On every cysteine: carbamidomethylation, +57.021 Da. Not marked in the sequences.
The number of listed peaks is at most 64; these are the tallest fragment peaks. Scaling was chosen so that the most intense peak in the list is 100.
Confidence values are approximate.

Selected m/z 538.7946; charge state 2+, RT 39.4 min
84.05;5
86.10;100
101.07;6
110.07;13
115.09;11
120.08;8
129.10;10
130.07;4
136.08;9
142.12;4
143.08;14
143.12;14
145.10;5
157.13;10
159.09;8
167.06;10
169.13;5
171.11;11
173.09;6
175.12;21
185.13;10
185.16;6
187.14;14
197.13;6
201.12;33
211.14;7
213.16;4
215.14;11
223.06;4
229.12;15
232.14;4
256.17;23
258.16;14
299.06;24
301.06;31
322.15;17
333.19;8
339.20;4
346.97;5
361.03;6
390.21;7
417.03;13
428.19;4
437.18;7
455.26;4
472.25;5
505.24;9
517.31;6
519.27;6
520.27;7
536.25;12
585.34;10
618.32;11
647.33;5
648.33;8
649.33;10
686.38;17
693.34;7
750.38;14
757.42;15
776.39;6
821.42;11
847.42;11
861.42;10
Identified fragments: 175.12 (y1 +R); 322.15 (y2 +M[+15.9949]); 437.18 (y3 +D); 536.25 (y4 +V); 649.33 (y5 +L); 750.38 (y6 +T); 821.42 (y7 +A); 143.08 (b2 +AA); 256.17 (b3 +L); 258.16 (y2-CH4SO); 472.25 (y4-CH4SO); 585.34 (y5-CH4SO); 686.38 (y6-CH4SO); 757.42 (y7-CH4SO); 115.09 (a2); 86.10 (L/I immonium)
Rank 1: AALATLVDM[+15.9949]R (confidence 0.99)
Mods: oxidation on M9; Calculated mass: 1075.5696 Da; Mass error: +4.7 ppm; Explained intensity: 41%; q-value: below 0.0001; Neutral mass: 1075.575 Da; Stretches of unproven order: none

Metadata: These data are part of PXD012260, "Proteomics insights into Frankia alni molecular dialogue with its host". Sample: Frankia alni ACN14a. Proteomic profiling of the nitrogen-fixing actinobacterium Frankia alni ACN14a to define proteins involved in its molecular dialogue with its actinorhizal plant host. Conditions of this sample: strain: ACN14a. The proteins underwent trypsin digestion. Run on Q Exactive.